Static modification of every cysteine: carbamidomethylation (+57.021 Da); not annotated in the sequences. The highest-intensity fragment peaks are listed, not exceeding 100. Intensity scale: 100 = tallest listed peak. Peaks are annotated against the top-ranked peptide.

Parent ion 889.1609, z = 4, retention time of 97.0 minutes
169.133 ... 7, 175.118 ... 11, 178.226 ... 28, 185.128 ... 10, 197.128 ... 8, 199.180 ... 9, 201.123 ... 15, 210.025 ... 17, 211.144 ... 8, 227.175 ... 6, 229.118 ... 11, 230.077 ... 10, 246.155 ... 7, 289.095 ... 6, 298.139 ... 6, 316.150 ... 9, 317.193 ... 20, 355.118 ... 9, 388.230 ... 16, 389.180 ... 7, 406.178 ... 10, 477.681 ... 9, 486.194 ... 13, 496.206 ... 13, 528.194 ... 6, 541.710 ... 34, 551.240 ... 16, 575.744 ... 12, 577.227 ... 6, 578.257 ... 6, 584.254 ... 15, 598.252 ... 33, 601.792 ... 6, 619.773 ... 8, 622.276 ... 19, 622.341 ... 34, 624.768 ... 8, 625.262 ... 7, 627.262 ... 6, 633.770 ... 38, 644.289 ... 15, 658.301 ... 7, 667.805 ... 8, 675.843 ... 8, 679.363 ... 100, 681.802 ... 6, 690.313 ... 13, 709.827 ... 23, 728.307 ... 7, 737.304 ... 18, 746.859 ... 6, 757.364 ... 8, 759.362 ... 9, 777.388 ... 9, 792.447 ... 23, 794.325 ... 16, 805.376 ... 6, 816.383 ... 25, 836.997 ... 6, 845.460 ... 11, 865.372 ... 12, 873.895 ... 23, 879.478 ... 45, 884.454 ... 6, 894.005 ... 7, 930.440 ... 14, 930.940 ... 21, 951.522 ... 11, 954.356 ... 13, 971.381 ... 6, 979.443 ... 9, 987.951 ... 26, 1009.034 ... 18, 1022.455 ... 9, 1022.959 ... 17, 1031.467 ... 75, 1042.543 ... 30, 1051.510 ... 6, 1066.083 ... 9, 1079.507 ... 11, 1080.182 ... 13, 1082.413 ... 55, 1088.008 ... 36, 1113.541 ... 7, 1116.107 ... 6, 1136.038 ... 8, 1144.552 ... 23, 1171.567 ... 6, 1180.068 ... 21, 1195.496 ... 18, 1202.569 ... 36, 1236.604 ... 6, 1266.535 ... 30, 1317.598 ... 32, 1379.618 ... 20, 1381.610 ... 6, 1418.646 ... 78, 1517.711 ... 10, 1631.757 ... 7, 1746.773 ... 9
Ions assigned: 169.13 int. PV-CO, 175.12 y1, 185.13 int. IA, 197.13 int. PV, 199.18 int. LI-CO, 201.12 int. IS, 227.18 int. LI, 229.12 int. DI, 230.08 int. DN, 246.16 y2, 289.10 int. CQ, 298.14 int. ISD-H2O, 316.15 int. ISD, 317.19 y3, 355.12 b3, 388.23 y4, 477.68 b9++, 541.71 b10++, 551.24 b5, 598.25 b11++, 601.79 y11++, 622.28 b6, 622.34 y6, 624.77 b12-H2O++, 625.26 b12-NH3++, 633.77 b12++, 679.36 y7, 681.80 b13-NH3++, 690.31 b13++, 709.83 y13++, 737.30 b7, 746.86 b14++, 759.36 y14++, 792.45 y8, 794.33 b8, 816.38 y15++, 873.90 y16++, 879.48 y9, 930.44 y17++, 930.94 y17++ isotope, 954.36 b9, 979.44 y18-NH3++, 987.95 y18++, 1022.46 y19-H2O++, 1022.96 y19-NH3++, 1031.47 y19++, 1042.54 y10, 1082.41 b10, 1088.01 y20++, 1136.04 y21-NH3++, 1144.55 y21++, 1180.07 y22++, 1195.50 b11, 1202.57 y11, 1236.60 y23++, 1266.54 b12, 1317.60 y12, 1379.62 b13, 1418.65 y13, 1517.71 y14, 1631.76 y15, 1746.77 y16
Sequence: GCHPVADGCQIALISDIDNVTDCYSIGPHAAAR
Chance of being right: 99%
Precursor error: -1.1 ppm; Matched intensity: 78%; Source protein: Uncharacterized protein (A0A8W8L0M8); Neutral mass: 3552.614 Da; Order not shown by the fragments: G1-H3, P4-V5, P28-H29

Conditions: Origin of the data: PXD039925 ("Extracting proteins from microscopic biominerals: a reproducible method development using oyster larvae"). The biological material was derived from Magallana hongkongensis. Method development for extracting proteins from microscopic biominerals, using the larval shells of the Hong Kong oyster. Shell proteins were extracted and analysed by bottom-up proteomics to establish a reproducible workflow. Proteolytic enzyme: trypsin. Precursors were fragmented using HCD; instrument: Orbitrap Fusion Lumos.